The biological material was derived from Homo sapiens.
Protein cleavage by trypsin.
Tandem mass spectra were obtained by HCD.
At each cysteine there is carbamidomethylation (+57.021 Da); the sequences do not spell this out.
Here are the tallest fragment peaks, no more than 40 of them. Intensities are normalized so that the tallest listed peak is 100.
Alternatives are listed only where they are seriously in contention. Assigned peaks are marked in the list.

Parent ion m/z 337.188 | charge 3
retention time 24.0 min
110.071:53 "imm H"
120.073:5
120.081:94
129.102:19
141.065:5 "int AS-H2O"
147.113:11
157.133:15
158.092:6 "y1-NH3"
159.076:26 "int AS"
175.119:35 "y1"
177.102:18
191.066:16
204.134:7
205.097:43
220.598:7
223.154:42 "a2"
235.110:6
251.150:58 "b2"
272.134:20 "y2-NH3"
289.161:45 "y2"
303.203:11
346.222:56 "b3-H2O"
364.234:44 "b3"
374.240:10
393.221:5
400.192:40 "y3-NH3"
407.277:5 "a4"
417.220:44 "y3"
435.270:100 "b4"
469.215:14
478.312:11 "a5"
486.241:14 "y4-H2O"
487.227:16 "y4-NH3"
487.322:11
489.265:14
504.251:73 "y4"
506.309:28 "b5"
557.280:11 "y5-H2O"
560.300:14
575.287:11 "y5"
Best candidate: HLLAASQNR
Match confidence: 0.99
Elemental formula: C42H72N16O13; Theoretical neutral mass: 1008.5465 Da; Explained intensity: 70%; Backbone bonds with an ion: 7 of 8; From protein: Mediator of RNA polymerase II transcription subunit 12 (MED12, Q93074); Residues: 1206-1214; Taxon: Homo sapiens; Precursor neutral mass: 1008.542 Da